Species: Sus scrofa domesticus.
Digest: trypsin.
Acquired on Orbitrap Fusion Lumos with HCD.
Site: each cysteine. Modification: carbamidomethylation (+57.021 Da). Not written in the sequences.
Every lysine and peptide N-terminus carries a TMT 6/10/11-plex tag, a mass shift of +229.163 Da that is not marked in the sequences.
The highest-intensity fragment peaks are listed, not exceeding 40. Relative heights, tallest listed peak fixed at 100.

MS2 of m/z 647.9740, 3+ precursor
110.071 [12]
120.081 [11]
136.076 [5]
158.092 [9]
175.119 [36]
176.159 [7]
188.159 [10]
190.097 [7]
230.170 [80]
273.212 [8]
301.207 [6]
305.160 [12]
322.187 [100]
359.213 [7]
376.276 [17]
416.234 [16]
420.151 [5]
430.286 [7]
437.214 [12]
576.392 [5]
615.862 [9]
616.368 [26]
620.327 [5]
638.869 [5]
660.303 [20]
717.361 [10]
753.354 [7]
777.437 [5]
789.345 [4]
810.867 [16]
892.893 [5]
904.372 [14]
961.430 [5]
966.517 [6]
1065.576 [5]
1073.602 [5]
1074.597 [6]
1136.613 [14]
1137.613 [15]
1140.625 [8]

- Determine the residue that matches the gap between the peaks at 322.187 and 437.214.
  With a residue mass of 115.027, aspartate (D) matches the gap of 115.027.

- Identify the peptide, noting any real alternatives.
  ADEDEDKEDDFR (confidence 99%)

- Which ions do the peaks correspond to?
  175.119 (y1+ +R); 322.187 (y2+ +F); 437.214 (y3+ +D); 301.207 (b1+ +A); 416.234 (b2+ +D); 660.303 (b4+ +ED); 789.345 (b5+ +E); 904.372 (b6+ +D); 753.354 (b9++ +KED); 810.867 (b10++ +D); 158.092 (y1-NH3+); 305.160 (y2-NH3+); 273.212 (a1+); 717.361 (internal-DEDK); 120.081 (immonium F); 230.170 (cleaved tag)